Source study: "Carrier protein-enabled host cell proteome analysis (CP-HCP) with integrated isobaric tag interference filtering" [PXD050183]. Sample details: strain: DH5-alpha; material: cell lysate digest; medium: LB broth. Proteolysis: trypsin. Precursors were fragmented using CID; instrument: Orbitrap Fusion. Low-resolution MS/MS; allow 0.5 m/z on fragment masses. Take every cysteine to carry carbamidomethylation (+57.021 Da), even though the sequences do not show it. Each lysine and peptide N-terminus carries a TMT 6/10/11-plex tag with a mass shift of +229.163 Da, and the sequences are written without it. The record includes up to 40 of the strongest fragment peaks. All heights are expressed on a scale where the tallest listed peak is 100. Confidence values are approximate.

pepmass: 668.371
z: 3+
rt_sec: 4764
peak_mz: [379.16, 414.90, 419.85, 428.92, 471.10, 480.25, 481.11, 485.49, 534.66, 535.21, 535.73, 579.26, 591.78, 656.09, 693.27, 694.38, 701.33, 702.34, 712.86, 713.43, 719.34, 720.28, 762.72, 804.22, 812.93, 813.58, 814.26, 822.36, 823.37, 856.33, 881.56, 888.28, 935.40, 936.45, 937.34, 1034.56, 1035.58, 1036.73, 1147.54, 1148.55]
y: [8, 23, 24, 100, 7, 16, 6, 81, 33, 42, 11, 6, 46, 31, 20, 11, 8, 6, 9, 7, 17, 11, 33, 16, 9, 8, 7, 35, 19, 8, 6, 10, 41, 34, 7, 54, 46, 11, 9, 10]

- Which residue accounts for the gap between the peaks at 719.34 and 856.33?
  It works out to 136.99, which fits histidine (H) (residue mass 137.06).

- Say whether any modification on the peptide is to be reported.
  No, nothing to report.

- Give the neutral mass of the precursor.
  2002.091 Da, from (m/z − 1.00728) × 3.

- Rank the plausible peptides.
  FSAPSHIVLENVTFGR
P(correct): 99%
Other possibilities: nothing close

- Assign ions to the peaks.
  379.16 y3, 419.85 b6-H2O^2, 428.92 b6^2 or y11^3, 480.25 y4, 481.11 y4 13C, 485.49 b7^2, 534.66 b8^2, 535.21 b3, 579.26 y5, 591.78 b9^2, 656.09 b10^2, 693.27 y6, 694.38 y6 13C, 701.33 b5-H2O, 712.86 b11^2, 719.34 b5, 762.72 b12^2, 812.93 b13^2, 822.36 y7, 823.37 y7 13C, 856.33 b6, 935.40 y8, 1034.56 y9, 1147.54 y10

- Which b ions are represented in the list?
  b3, b5, b6, b7, b8, b9, b10, b11, b12 and b13.